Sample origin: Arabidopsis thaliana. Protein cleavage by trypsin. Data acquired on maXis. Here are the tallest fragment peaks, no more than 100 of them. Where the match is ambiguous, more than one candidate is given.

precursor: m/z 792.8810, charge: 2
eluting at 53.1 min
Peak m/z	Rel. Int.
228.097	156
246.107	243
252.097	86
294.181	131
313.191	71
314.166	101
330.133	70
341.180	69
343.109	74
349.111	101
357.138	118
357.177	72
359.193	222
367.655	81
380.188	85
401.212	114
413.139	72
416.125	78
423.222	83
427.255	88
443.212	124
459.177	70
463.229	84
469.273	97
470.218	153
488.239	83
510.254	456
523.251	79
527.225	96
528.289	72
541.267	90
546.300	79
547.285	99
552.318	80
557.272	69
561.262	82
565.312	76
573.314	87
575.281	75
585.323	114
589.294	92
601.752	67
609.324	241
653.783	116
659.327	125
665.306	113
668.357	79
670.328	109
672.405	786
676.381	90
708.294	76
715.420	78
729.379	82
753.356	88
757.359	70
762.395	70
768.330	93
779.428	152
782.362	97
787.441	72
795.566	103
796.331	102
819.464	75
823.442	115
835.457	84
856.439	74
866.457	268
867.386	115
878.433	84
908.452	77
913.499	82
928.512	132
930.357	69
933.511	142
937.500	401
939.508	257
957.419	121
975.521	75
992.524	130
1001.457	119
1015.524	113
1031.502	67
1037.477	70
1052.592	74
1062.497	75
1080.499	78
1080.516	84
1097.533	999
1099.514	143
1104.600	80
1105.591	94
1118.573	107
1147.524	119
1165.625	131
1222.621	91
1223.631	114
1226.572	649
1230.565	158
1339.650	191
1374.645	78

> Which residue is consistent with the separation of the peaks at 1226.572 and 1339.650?
Spacing 113.078 -> leucine or isoleucine (L/I), residue mass 113.084.

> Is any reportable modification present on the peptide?
Yes, it has carbamidomethylation on C6.

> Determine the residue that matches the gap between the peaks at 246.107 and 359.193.
The gap comes to 113.086. The residue that fits is leucine or isoleucine (L/I), residue mass 113.084.

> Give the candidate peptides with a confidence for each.
SSALEC[Carbamidomethyl]ASGLVSEFK
Confidence in the match: 99%
Lower-ranked matches: none in contention

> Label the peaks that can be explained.
1097.53 [y10], 1226.57 [y11], 510.25 [y4], 937.50 [y9], 866.46 [y8], 246.11 [b3], 609.32 [y5], 359.19 [b4], 1339.65 [y12], 228.10 [b3-H2O], 470.22 [b5-H2O], 779.43 [y7], 294.18 [y2], 670.33 [y12++], 423.22 [y3], 488.24 [b5], 1080.50 [y10-NH3], 762.40 [y7-NH3], 341.18 [b4-H2O]

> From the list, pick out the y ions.
y2, y3, y4, y5, y7, y8, y9, y10, y11 and y12.

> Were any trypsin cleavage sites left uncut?
Missed cleavages: none.